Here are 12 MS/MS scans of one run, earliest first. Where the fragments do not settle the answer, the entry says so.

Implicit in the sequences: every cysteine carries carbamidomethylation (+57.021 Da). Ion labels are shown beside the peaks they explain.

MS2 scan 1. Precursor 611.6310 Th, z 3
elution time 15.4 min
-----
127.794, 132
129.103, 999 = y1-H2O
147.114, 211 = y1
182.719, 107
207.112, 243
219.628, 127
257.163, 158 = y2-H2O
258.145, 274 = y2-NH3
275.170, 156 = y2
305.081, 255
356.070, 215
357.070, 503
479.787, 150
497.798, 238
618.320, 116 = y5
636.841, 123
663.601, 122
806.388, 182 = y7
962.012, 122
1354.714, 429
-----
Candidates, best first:
  KSFSGPSAHQSTDLDQK | probable, 90%
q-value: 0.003
Taxon: Sordaria macrospora

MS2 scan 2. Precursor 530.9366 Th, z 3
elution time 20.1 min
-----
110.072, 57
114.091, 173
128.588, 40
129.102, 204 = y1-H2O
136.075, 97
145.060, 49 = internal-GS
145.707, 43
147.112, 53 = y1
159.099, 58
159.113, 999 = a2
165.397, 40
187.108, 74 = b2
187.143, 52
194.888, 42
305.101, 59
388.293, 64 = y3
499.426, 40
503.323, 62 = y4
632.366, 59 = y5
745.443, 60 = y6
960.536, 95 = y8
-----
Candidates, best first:
  SVDGSNASQLEDLKK | secure, 99%
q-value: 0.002
Taxon: Sordaria macrospora

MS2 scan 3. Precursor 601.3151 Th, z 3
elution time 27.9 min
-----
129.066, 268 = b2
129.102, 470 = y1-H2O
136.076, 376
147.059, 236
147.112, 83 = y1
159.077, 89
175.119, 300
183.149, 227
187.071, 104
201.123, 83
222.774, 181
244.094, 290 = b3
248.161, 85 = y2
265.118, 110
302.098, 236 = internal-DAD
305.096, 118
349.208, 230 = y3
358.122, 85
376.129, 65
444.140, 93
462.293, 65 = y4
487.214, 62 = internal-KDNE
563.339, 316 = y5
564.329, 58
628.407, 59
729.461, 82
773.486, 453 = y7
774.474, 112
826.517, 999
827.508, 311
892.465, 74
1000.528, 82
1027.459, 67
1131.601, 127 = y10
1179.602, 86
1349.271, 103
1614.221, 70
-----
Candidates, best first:
  GADADIKDNEPITLTTK | secure, 99%
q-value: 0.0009
Taxon: Sordaria macrospora

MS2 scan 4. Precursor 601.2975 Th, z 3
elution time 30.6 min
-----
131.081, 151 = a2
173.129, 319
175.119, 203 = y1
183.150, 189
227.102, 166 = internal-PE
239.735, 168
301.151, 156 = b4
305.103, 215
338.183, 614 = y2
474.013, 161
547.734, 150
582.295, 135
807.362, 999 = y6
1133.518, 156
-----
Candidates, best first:
  SAAAQQPIEVPEQDYR | probable, 90%
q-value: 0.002
Taxon: Sordaria macrospora

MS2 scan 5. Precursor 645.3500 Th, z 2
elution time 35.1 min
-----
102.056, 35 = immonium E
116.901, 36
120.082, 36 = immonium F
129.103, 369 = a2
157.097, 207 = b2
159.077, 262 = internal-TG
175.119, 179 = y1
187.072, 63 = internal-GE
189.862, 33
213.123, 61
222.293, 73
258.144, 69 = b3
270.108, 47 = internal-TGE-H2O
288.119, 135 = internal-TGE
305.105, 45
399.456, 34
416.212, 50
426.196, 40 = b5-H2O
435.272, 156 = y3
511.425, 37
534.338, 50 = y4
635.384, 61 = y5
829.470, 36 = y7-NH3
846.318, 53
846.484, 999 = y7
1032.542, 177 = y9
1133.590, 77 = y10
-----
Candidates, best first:
  GVTGEPNTVFLR | secure, 99%
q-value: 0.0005
Taxon: Sordaria macrospora

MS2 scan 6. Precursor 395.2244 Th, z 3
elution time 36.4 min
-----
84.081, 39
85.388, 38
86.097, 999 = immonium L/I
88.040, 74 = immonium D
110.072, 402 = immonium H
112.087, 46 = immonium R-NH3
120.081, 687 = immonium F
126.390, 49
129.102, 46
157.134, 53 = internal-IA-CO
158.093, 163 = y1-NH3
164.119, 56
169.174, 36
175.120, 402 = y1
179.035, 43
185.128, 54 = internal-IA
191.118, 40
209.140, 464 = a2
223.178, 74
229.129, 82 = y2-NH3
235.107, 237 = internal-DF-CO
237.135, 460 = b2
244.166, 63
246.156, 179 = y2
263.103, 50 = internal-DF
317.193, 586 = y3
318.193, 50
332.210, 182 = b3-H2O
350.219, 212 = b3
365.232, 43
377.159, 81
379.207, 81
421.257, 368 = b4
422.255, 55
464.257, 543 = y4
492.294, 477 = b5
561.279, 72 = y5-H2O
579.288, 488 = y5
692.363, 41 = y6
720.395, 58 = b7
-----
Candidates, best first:
  HVIAALDFAAR | secure, 99%
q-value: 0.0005
Taxon: Sordaria macrospora

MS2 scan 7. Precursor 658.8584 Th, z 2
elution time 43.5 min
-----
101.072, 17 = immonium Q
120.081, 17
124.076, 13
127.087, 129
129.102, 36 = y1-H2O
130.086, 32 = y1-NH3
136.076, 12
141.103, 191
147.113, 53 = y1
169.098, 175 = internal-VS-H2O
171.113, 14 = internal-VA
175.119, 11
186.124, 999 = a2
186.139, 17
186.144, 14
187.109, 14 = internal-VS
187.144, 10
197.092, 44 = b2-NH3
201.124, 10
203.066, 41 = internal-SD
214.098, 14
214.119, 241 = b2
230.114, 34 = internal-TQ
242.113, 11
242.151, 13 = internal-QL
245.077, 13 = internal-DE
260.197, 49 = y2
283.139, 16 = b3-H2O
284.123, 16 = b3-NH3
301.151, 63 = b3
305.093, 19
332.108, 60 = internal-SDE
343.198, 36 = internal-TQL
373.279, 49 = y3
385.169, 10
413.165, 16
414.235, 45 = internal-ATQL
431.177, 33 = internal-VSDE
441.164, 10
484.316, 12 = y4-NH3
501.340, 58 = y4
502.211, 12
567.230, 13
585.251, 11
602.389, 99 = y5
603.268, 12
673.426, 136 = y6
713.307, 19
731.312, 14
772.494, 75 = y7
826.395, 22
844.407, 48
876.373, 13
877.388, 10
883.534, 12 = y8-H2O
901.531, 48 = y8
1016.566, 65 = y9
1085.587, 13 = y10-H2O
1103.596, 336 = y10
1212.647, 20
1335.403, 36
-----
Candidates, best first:
  NVSDEVATQLLK | secure, 99%
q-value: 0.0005
Taxon: Sordaria macrospora

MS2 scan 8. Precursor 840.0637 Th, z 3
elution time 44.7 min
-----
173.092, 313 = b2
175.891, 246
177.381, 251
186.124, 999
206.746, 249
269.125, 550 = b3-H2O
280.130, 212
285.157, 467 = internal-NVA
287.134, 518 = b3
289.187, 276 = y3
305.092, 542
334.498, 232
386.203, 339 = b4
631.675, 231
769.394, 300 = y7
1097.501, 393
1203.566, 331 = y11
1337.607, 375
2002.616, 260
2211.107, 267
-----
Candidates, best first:
  ATNVANVEESGDKAYAEGFFEAAK | probable, 90%
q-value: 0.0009
Taxon: Sordaria macrospora

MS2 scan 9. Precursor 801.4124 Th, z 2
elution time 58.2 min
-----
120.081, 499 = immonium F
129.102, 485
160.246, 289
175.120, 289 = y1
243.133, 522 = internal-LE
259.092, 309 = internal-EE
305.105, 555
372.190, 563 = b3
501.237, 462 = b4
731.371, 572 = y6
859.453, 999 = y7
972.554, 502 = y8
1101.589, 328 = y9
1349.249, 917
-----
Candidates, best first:
  [Gln->pyro-Glu]-QFLEEIKNEAIER | secure, 99%
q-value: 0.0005
Taxon: Sordaria macrospora

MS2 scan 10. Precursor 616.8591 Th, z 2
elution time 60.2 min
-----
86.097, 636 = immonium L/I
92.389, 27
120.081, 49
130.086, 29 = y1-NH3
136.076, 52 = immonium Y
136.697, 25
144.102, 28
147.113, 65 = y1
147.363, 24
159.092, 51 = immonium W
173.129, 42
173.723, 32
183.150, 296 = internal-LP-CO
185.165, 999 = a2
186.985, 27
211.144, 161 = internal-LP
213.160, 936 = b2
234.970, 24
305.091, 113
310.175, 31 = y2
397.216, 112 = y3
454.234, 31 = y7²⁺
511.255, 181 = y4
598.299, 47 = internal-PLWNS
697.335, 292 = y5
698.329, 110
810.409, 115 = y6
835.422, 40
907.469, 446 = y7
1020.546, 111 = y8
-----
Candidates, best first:
  VLLPLWNSYK | secure, 99%
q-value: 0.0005
Taxon: Sordaria macrospora

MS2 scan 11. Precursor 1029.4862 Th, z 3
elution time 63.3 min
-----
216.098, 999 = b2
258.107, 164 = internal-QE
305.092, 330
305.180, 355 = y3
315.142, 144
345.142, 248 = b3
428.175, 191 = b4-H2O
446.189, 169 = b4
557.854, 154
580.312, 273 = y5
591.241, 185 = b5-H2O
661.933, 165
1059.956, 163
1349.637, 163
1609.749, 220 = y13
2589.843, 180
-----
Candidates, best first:
  SQETYLLGGAENVDSLRDWNEEFQSAK | uncertain, 60%
  anything else | uncertain, 40%

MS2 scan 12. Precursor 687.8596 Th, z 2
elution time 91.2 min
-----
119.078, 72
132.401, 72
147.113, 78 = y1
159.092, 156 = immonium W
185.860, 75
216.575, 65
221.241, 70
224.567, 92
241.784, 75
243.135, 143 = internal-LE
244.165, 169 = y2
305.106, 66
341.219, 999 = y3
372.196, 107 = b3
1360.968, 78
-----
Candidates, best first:
  [Gln->pyro-Glu]-QFLEWVFTPPK | probable, 90%
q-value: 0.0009
Taxon: Sordaria macrospora

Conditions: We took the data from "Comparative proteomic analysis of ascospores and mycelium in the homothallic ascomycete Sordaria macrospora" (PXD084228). Organism: Sordaria macrospora. Sample conditions: genotype: wild type; medium: SWG medium. Proteins were subjected to digestion with trypsin. Mass spectrometer Q Exactive HF, fragmentation HCD.